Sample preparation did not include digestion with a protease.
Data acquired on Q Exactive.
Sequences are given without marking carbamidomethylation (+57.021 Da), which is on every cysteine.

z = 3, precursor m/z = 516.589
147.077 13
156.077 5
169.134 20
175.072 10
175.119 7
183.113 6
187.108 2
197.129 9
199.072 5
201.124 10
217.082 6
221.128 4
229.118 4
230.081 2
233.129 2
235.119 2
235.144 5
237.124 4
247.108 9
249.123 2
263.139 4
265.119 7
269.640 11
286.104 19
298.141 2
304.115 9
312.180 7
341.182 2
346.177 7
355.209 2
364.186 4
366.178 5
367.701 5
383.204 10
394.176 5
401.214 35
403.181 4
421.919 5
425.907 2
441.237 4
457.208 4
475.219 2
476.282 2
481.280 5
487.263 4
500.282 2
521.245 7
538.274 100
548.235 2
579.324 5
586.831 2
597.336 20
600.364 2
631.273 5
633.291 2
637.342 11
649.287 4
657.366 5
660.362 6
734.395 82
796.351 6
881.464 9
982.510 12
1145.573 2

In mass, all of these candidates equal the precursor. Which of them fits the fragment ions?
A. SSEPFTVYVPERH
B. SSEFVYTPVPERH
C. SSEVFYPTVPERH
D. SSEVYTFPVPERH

(D)

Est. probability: 0.99
Annotated peaks:
y1	156.077
y2	312.180
y4	538.274
y4 2+	269.640
y5	637.342
y6	734.395
y6 2+	367.701
y7	881.464
y7 2+	441.237
y8	982.510
y9	1145.573
b2	175.072
b3	304.115
b4	403.181
y4-NH3	521.245
b3-H2O	286.104
b5-H2O	548.235
b6-H2O	649.287
b7-H2O	796.351
a2	147.077
int(PV-CO)	169.134
int(PV)	197.129
int(SE-H2O)	199.072
int(EV-CO)	201.124
int(SE)	217.082
int(TF-CO)	221.128
int(EV)	229.118
int(VY-CO)	235.144
int(YT-CO)	237.124
int(YT-H2O)	247.108
int(TF)	249.123
int(VY)	263.139
int(YT)	265.119
int(TFP)	346.177
int(VYT)	364.186
int(PER)	383.204
int(PVPER)	579.324